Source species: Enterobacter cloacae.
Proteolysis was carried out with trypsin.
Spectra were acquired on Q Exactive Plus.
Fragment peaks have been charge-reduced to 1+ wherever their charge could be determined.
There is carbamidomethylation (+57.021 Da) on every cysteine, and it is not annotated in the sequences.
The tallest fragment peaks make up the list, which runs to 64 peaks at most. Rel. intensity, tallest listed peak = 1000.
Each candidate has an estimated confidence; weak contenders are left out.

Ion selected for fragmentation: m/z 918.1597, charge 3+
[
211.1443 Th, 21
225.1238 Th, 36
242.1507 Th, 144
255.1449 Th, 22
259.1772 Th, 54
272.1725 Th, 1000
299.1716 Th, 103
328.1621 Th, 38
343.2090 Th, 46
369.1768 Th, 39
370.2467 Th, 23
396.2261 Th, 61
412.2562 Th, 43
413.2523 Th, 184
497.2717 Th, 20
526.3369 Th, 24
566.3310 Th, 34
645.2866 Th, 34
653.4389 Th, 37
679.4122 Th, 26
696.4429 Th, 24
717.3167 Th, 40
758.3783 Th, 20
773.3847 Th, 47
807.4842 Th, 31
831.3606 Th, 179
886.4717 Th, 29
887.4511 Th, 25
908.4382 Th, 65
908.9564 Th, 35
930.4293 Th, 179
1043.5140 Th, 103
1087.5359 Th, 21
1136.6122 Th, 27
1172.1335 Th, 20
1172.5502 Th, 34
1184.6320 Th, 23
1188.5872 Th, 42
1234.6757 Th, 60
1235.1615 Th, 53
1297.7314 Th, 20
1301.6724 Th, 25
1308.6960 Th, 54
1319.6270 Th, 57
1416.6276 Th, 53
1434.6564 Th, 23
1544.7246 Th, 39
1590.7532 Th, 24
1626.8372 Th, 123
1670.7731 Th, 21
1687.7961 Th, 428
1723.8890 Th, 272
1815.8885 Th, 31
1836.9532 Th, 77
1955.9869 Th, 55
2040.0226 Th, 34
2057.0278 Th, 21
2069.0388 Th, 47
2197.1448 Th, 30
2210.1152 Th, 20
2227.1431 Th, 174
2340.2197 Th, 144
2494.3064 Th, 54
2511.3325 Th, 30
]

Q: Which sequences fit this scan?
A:
* IQK(carb)LGLQIKPGVDFEIVNNESDPR, probable

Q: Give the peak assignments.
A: b_2-NH3 225.1238 | b_2 242.1507 | y_2-NH3 255.1449 | y_2 272.1725 | int GLQ 299.1716 | int VNN 328.1621 | int PGVD 369.1768 | int QIK 370.2467 | b_3-NH3 396.2261 | int LGLQ 412.2562 | b_3 413.2523 | b_4 526.3369 | b_5-NH3 566.3310 | int PGVDFE 645.2866 | b_6-NH3 679.4122 | b_6 696.4429 | y_6 717.3167 | y_7 831.3606 | y_8 930.4293 | y_9 1043.5140 | y_10 1172.5502 | y_11 1319.6270 | y_12 1434.6564 | y_14 1590.7532 | y_15-NH3 1670.7731 | y_15 1687.7961 | y_16 1815.8885 | y_18-NH3 2040.0226 | y_18 2057.0278 | y_20-NH3 2210.1152 | y_20 2227.1431 | y_21 2340.2197 | y_22-NH3 2494.3064 | y_22 2511.3325